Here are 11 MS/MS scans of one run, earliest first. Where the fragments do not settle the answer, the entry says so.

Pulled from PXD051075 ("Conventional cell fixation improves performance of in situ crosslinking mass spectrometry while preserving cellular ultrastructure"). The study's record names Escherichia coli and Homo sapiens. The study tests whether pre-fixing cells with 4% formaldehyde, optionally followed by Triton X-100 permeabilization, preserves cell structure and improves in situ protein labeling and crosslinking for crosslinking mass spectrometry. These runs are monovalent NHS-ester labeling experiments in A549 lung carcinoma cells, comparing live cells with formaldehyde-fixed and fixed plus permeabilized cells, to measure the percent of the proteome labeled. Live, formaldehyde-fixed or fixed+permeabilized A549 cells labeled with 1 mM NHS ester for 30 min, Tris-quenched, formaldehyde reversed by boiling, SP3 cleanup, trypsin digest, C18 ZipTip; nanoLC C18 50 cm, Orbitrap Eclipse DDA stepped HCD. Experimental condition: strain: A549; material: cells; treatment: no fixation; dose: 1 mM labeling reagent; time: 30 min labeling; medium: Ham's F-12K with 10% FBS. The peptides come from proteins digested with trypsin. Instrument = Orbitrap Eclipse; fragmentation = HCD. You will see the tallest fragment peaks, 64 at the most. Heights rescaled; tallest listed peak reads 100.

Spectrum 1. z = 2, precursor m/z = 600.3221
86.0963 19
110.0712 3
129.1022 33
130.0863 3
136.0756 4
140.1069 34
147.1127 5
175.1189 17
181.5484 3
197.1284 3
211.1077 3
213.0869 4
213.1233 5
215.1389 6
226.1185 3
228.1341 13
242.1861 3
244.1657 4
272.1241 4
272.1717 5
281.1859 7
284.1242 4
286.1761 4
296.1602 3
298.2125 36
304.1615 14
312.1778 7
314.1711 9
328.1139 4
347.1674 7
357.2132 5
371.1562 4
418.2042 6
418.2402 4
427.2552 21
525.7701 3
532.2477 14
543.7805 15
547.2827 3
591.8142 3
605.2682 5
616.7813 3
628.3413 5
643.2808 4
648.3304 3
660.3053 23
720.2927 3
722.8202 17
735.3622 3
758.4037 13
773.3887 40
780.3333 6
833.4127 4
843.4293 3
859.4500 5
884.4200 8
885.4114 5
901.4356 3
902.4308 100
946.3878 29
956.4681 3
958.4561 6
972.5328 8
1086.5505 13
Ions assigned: {"175.12": "y1 +R", "347.17": "y3 +GD", "418.20": "y4 +A", "532.25": "y5 +N", "660.31": "y6 +Q", "773.39": "y7 +L", "902.43": "y8 +E", "1086.55": "y9 +K(+56.03)", "543.78": "y9^2", "298.21": "b2 +IK(+56.03)", "427.26": "b3 +E", "643.28": "y6-NH3", "884.42": "y8-H2O", "885.41": "y8-NH3", "281.19": "b2-NH3", "418.24": "b7-H2O^2", "591.81": "parent-NH3^2", "286.18": "int(K(+56.03)E-CO)", "296.16": "int(K(+56.03)E-H2O)", "314.17": "int(K(+56.03)E)", "86.10": "imm. L/I"}
Peptide: IK(+56.03)ELQNAGDR
Confidence in the match: 0.90

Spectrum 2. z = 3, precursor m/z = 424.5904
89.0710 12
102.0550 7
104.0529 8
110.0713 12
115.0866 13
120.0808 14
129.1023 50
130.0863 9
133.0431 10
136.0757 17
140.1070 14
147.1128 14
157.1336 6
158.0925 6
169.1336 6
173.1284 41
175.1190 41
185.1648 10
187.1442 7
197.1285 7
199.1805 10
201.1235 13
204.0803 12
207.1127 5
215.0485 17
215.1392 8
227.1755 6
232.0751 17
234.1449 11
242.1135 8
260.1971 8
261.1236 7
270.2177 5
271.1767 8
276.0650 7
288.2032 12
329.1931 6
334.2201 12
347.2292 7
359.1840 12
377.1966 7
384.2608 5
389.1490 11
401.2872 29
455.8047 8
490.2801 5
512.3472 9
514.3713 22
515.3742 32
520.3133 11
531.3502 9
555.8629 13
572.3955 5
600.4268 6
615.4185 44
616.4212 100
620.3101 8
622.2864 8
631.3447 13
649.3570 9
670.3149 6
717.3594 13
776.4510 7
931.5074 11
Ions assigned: {"147.11": "y1 +K", "234.14": "y2 +S", "347.23": "y3 +L", "531.35": "y4 +K(+56.03)", "931.51": "y8", "129.10": "y1-H2O", "130.09": "y1-NH3", "185.16": "a2", "102.06": "imm. E"}
Peptide: VLKGDVEK(+56.03)LSK
Confidence in the match: 0.40
Other possibilities: other (0.60)

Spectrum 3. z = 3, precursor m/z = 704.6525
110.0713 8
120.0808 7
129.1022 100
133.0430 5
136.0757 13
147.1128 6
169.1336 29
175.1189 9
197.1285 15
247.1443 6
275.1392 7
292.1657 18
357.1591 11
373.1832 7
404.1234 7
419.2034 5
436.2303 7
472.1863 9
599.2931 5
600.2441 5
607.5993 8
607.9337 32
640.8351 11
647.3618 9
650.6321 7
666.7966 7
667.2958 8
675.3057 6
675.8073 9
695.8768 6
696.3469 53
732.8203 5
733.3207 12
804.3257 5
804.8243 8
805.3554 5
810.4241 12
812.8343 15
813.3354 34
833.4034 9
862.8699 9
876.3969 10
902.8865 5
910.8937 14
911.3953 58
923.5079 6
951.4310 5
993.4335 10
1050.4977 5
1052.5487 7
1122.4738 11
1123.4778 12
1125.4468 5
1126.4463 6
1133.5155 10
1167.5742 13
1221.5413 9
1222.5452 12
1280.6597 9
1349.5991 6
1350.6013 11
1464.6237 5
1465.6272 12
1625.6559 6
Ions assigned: {"175.12": "y1 +R", "436.23": "y3 +FN", "599.29": "y4 +Y", "696.35": "y5 +P", "833.40": "y6 +H", "993.43": "y7 +C(+57.02)", "1122.47": "y8 +E", "1221.54": "y9 +V", "1349.60": "y10 +Q", "675.31": "y10^2", "1464.62": "y11 +N(+0.98)", "732.82": "y11^2", "812.83": "y12^2 +C(+57.02)", "910.89": "y14^2 +PV", "607.60": "y14^3", "292.17": "b2 +YK", "419.20": "y3-NH3", "666.80": "y10-NH3^2", "804.33": "y12-NH3^2", "275.14": "b2-NH3", "357.16": "int(PVC(+57.02))", "404.12": "int(C(+57.02)N(+0.98)Q)", "472.19": "int(PVC(+57.02)N(+0.98))", "600.24": "int(PVC(+57.02)N(+0.98)Q)", "110.07": "imm. H", "120.08": "imm. F", "133.04": "imm. C(cam)", "136.08": "imm. Y", "667.30": "y10-NH3^2 iso1", "675.81": "y10^2 iso1", "804.82": "y12-NH3^2 iso1", "1123.48": "y8 iso1", "1222.55": "y9 iso1"}
Peptide: YKPVC(+57.02)N(+0.98)QVEC(+57.02)HPYFNR
Confidence in the match: 0.98

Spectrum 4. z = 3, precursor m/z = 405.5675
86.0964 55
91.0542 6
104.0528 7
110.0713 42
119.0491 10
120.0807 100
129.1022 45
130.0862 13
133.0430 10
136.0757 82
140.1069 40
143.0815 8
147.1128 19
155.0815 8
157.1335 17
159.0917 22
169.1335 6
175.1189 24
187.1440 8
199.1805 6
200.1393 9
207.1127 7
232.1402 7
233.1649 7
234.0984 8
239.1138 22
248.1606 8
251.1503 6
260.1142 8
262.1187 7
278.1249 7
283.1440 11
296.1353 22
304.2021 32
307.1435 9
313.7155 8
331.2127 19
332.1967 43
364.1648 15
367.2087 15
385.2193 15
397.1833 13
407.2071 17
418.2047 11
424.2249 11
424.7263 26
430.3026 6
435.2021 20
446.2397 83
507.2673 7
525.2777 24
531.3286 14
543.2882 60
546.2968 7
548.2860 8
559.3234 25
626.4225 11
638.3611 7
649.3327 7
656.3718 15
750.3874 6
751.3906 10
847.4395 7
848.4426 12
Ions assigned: {"147.11": "y1 +K", "248.16": "y2 +T", "385.22": "y3 +H", "543.29": "y5 +GT", "656.37": "y6 +L", "332.20": "b2 +K(+56.03)F", "446.24": "b3 +N", "559.32": "b4 +I", "129.10": "y1-H2O", "130.09": "y1-NH3", "367.21": "y3-H2O", "525.28": "y5-H2O", "638.36": "y6-H2O", "157.13": "a1", "304.20": "a2", "531.33": "a4", "239.11": "int(TH)", "262.12": "int(FN)", "278.12": "int(GTH-H2O)", "296.14": "int(GTH)", "397.18": "int(GTHT)", "86.10": "imm. L/I", "110.07": "imm. H", "120.08": "imm. F"}
Peptide: K(+56.03)FNILGTHTK
Confidence in the match: 0.90

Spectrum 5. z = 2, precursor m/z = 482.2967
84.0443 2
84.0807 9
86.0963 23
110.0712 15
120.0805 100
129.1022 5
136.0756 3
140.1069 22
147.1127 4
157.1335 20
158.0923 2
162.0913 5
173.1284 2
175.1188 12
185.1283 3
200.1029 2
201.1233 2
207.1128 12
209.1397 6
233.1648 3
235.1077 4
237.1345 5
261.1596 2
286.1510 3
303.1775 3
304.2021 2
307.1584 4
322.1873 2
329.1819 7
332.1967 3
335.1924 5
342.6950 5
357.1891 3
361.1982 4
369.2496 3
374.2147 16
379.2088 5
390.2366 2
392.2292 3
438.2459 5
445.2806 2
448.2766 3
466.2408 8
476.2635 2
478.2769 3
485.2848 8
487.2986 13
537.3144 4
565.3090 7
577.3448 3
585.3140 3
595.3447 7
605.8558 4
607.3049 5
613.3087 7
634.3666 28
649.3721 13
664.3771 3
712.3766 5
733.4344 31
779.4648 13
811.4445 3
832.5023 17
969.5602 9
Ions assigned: {"147.11": "y1 +K", "335.19": "y3 +ST", "448.28": "y4 +L", "595.34": "y5 +F", "779.46": "y6 +K(+56.03)", "390.24": "y6^2", "185.13": "b2 +AI", "369.25": "b3 +K(+56.03)", "129.10": "y1-H2O", "157.13": "a2", "445.28": "int(IK(+56.03)F)", "84.08": "imm. K-NH3", "86.10": "imm. L/I", "120.08": "imm. F"}
Peptide: AIK(+56.03)FLSTK
Confidence in the match: 0.70
Other possibilities: other (0.30)

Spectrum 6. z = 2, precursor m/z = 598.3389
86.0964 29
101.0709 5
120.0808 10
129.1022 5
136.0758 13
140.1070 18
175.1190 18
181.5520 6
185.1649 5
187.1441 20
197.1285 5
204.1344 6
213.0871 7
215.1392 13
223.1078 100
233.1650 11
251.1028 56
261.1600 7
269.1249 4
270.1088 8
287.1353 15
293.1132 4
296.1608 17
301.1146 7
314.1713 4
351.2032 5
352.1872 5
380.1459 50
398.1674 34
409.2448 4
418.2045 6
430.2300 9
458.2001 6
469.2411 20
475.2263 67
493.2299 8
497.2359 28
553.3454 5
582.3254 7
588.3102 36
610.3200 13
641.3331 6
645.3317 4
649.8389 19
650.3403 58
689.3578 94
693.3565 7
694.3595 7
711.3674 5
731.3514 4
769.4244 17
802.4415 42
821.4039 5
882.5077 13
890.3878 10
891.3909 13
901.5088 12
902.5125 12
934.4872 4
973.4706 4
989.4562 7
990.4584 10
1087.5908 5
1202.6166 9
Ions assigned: {"204.13": "y2 +GK", "351.20": "y3 +F", "769.42": "y6 +SK(+56.03)F", "882.51": "y7 +I", "314.17": "b2 +EK(+56.03)", "129.10": "y1-H2O", "296.16": "b2-H2O", "409.24": "b3-H2O", "86.10": "imm. L/I", "120.08": "imm. F"}
Peptide: EK(+56.03)ISK(+56.03)FFGK
Confidence in the match: 0.40
Other possibilities: other (0.60)

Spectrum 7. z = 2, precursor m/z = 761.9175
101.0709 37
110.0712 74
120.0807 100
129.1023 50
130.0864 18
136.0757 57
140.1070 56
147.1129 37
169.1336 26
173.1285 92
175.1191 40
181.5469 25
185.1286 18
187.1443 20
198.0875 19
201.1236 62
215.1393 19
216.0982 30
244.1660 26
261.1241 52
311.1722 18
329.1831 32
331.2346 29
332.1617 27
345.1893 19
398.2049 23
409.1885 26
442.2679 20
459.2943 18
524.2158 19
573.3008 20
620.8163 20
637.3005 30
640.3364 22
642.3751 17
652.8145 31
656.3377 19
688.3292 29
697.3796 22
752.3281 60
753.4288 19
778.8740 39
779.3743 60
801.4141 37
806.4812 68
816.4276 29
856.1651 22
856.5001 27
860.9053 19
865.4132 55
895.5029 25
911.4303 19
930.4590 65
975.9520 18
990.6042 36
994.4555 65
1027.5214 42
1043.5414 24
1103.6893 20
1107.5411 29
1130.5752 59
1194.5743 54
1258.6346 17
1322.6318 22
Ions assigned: {"147.11": "y1 +K", "331.23": "y2 +K(+56.03)", "459.29": "y3 +Q", "806.48": "y6 +SFI", "990.60": "y7 +K(+56.03)", "1103.69": "y8 +L", "129.10": "y1-H2O", "130.09": "y1-NH3", "442.27": "y3-NH3", "101.07": "imm. Q", "120.08": "imm. F"}
Peptide: TGTC(+57.02)LK(+56.03)SFIQK(+56.03)K
Confidence in the match: 0.75
Other possibilities: other (0.25)

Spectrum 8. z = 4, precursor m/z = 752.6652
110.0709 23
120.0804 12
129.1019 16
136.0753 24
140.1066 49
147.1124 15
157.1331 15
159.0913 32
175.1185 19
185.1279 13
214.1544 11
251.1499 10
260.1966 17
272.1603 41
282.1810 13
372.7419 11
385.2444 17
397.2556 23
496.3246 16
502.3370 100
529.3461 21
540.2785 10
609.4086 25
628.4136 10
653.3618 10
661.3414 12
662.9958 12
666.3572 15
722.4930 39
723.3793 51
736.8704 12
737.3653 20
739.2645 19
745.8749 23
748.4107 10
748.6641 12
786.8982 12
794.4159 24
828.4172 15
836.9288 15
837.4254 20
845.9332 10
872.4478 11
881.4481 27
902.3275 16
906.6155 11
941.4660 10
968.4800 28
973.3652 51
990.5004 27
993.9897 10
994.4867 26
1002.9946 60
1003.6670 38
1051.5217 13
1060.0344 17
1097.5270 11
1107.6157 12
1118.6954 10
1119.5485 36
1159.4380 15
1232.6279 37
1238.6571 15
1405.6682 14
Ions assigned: {"147.11": "y1 +K", "260.20": "y2 +L", "397.26": "y3 +H", "496.32": "y4 +V", "609.41": "y5 +L", "722.49": "y6 +L", "906.62": "y7 +K(+56.03)", "1003.67": "y8 +P", "502.34": "y8^2", "1118.70": "y9 +D", "1107.62": "b10", "1238.66": "b11 +M", "745.87": "b13^2 +HD", "845.93": "b15^2 +VT", "881.45": "b16^2 +A", "1002.99": "b18^2 +QD", "1051.52": "b19^2 +P", "129.10": "y1-H2O", "736.87": "b13-H2O^2", "737.37": "b13-NH3^2", "786.90": "b14-NH3^2", "836.93": "b15-H2O^2", "837.43": "b15-NH3^2", "872.45": "b16-H2O^2", "993.99": "b18-H2O^2", "994.49": "b18-NH3^2", "214.15": "a2", "748.41": "parent-NH3^4", "251.15": "int(HL)", "272.16": "int(VTA)", "282.18": "int(PK(+56.03))", "110.07": "imm. H", "748.66": "parent-NH3^4 iso1"}
Peptide: QLVARPDVVEMHDVTAQDPK(+56.03)LLVHLK
Confidence in the match: 0.90

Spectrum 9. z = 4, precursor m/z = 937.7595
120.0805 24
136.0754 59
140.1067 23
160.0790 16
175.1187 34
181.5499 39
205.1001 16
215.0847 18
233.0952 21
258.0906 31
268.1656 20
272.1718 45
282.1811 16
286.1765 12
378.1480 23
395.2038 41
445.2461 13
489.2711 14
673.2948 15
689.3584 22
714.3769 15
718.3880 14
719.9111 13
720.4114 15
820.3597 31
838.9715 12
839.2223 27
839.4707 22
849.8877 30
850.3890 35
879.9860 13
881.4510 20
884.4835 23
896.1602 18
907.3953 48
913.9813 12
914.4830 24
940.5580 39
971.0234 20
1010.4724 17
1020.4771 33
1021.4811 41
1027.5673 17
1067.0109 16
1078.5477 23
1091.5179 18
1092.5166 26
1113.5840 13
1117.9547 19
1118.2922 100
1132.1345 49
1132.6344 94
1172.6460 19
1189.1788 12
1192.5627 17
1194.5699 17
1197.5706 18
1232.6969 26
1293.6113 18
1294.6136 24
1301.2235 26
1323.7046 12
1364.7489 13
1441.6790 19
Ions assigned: {"175.12": "y1 +R", "940.56": "y9", "719.91": "y13^2", "913.98": "y16^2 +IC(+57.02)D", "1132.13": "y20^2", "1364.75": "y24^2", "1117.95": "y29^3", "233.10": "b2 +MT", "215.08": "b2-H2O", "378.15": "b3-H2O", "205.10": "a2", "136.08": "imm. Y", "720.41": "y13^2 iso1", "914.48": "y16^2 iso1", "1118.29": "y29^3 iso1", "1132.63": "y20^2 iso1"}
Peptide: MTYPK(+56.03)TQLQHSLPLLLIC(+57.02)DNLRDPGNLGTILR via the M+1 peak
Confidence in the match: 0.40
Other possibilities: other (0.60)

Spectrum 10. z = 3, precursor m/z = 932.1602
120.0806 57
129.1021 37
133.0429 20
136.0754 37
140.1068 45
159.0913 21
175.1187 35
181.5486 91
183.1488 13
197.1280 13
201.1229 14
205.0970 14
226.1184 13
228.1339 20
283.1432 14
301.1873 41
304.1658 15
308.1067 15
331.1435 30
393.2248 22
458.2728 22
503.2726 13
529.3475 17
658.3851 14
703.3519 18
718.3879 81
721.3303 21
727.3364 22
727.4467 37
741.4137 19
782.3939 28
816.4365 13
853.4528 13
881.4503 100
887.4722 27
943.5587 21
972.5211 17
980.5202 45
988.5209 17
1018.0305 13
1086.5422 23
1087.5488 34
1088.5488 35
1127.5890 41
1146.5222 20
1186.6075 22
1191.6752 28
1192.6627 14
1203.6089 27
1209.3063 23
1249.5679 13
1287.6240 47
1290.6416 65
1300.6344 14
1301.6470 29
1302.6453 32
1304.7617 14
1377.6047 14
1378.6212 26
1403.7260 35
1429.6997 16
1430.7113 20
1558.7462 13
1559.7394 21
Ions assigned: {"175.12": "y1 +R", "529.35": "y4 +GK(+56.03)L", "658.39": "y5 +E", "943.56": "y8 +TAL", "1191.68": "y10 +TF", "1304.76": "y11 +I", "1249.57": "b11", "120.08": "imm. F", "136.08": "imm. Y"}
Peptide: ANQTLKDEYDALQITFTALEGK(+56.03)LR
Confidence in the match: 0.30
Other possibilities: other (0.70)

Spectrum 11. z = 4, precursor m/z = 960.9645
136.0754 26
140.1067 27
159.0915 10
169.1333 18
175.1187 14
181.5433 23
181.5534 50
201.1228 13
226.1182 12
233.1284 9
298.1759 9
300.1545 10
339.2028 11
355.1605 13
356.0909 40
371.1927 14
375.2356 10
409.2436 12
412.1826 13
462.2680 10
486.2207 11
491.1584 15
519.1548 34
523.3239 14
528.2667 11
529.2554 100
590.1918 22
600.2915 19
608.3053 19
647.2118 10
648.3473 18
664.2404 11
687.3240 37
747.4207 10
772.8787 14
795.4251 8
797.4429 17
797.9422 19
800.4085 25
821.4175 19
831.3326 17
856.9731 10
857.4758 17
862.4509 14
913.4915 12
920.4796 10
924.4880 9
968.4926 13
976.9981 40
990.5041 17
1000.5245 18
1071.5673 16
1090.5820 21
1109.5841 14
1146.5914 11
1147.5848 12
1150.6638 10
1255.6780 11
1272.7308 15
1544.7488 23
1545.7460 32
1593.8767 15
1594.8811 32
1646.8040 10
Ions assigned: {"175.12": "y1 +R", "375.24": "y3 +SL", "462.27": "y4 +S", "648.35": "y5 +W", "747.42": "y6 +V", "862.45": "y7 +D", "990.50": "y8 +Q", "1146.59": "y10 +GV", "1544.75": "y13 +PDW", "772.88": "y13^2", "977.00": "y17^2", "355.16": "b4", "412.18": "b5 +G", "608.31": "b7 +PV", "1071.57": "y9-H2O", "968.49": "y17-NH3^2", "409.24": "int(PPLT)", "136.08": "imm. Y", "159.09": "imm. W", "1147.58": "y10 iso1", "1545.75": "y13 iso1"}
Peptide: SN(-17.03)GLGPVMSGNTAYPVISC(+57.02)PPLTPDWGVQDVWSSLR
Confidence in the match: 0.35
Other possibilities: other (0.65)